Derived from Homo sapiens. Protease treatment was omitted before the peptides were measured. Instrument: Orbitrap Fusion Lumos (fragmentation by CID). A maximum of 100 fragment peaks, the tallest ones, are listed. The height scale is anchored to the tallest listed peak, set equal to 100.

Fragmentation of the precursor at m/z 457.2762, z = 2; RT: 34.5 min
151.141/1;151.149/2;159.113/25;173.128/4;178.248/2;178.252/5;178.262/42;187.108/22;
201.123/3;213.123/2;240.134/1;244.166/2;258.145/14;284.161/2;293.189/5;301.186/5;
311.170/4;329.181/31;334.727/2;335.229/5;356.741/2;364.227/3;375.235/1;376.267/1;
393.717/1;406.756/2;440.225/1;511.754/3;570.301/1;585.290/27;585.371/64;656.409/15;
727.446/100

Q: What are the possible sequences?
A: SVAAPITVR
Confidence: very high, 99%

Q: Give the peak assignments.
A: a2 = 159.113, internal TV-CO = 173.128, b2 = 187.108, internal TV = 201.123, b3-H2O = 240.134, b3 = 258.145, y5(2+) = 293.189, a4 = 301.186, b4-H2O = 311.170, b4 = 329.181, y7(2+) = 364.227, y3 = 375.235, y5 = 585.371, y6 = 656.409, y7 = 727.446

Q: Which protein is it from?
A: Ubiquitin carboxyl-terminal hydrolase 47 (USP47, Q96K76), residues 727 to 735.